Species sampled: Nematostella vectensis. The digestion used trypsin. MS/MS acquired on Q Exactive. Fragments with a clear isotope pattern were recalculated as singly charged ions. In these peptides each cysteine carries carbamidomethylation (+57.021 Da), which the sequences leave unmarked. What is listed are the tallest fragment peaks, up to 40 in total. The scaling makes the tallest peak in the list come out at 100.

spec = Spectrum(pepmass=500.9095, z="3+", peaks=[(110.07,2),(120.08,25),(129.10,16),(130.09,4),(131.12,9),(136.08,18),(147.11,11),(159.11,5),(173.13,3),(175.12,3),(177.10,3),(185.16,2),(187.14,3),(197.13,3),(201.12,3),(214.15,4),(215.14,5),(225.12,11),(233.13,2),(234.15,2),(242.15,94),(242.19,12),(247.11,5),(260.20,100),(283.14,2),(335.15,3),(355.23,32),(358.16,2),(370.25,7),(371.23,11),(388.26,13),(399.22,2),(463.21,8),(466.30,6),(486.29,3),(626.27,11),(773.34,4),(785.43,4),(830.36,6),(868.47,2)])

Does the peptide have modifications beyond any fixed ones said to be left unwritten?
No reportable modification.

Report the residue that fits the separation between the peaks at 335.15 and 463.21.
The step is 128.06; glutamine (Q) has residue mass 128.06 and matches it.

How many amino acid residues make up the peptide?
12 residues.

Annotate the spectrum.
[(175.12, "y1 +R"), (335.15, "y2 +C"), (463.21, "y3 +Q"), (626.27, "y4 +Y"), (773.34, "y5 +F"), (830.36, "y6 +G"), (201.12, "b2 +VT"), (173.13, "a2"), (120.08, "immonium F"), (136.08, "immonium Y")]

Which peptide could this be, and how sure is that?
VTLEDIGFYQCR
Confidence in the match: confident